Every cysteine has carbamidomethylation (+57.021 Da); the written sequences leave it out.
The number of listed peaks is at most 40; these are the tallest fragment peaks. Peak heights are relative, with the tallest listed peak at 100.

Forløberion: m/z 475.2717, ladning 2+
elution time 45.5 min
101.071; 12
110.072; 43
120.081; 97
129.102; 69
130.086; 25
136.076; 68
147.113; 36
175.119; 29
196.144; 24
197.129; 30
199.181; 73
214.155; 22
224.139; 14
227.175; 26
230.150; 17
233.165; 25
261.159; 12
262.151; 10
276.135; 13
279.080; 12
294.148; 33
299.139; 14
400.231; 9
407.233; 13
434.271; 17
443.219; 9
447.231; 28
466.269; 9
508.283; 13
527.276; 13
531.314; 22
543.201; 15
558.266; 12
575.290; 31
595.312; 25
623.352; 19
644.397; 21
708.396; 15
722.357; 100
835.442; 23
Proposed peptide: QLLSTIM[Oxidation]K [confident]
PTMs: oxidation on M7 | Precursor mass error: -2.7 ppm | Backbone bonds with an ion: 6 of 7 | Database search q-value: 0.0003 | Source protein: Nucleolar protein 11 (NOL11, Q9H8H0) | Residues: 400-407 | Observed mass: 948.529 Da
Fragment assignments:
101.071; 12 a1
110.072; 43 unknown
120.081; 97 unknown
129.102; 69 y1-H2O
130.086; 25 y1-NH3
136.076; 68 unknown
147.113; 36 y1
175.119; 29 unknown
196.144; 24 unknown
197.129; 30 unknown
199.181; 73 unknown
214.155; 22 a2
224.139; 14 b2-H2O
227.175; 26 unknown
230.150; 17 y2-CH4SO
233.165; 25 unknown
261.159; 12 unknown
262.151; 10 unknown
276.135; 13 y2-H2O
279.080; 12 unknown
294.148; 33 y2
299.139; 14 unknown
400.231; 9 unknown
407.233; 13 y3
434.271; 17 unknown
443.219; 9 unknown
447.231; 28 unknown
466.269; 9 parent-H2O^2
508.283; 13 y4
527.276; 13 unknown
531.314; 22 y5-CH4SO
543.201; 15 unknown
558.266; 12 unknown
575.290; 31 unknown
595.312; 25 y5
623.352; 19 unknown
644.397; 21 y6-CH4SO
708.396; 15 y6
722.357; 100 unknown
835.442; 23 unknown

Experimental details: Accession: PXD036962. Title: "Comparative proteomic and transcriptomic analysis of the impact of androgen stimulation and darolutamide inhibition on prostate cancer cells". Sample organism: Homo sapiens. The protein sample was treated with trypsin for digestion. How were the spectra acquired? On Q Exactive Plus, using HCD.